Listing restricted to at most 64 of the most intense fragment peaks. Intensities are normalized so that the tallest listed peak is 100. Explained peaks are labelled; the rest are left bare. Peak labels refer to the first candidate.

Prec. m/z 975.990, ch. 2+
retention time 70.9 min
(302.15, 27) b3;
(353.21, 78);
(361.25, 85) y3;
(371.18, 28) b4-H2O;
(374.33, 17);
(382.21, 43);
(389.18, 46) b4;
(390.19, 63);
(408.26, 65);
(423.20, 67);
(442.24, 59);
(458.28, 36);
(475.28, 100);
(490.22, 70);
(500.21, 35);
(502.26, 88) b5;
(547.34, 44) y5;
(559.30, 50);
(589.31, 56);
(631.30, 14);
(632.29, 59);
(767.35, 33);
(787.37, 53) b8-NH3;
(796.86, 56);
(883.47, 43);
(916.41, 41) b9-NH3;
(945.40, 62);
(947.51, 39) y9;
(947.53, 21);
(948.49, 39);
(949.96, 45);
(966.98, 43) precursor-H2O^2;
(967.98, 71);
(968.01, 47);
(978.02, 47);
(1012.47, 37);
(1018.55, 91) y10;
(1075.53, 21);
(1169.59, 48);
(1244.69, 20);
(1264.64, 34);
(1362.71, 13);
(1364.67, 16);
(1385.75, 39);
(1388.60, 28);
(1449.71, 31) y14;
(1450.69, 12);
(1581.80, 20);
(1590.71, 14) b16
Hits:
  GMISLSTNEAADN[+0.9840]VSVTLK (prob. 75%)
  another sequence or form (prob. 25%)
Neutral mass: 1949.965 Da

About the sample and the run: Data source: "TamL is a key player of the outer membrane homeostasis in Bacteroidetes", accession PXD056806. The sample comes from Flavobacterium johnsoniae. The sample: medium: CYE medium. Proteolysis was carried out with trypsin. MS instrument: timsTOF Pro.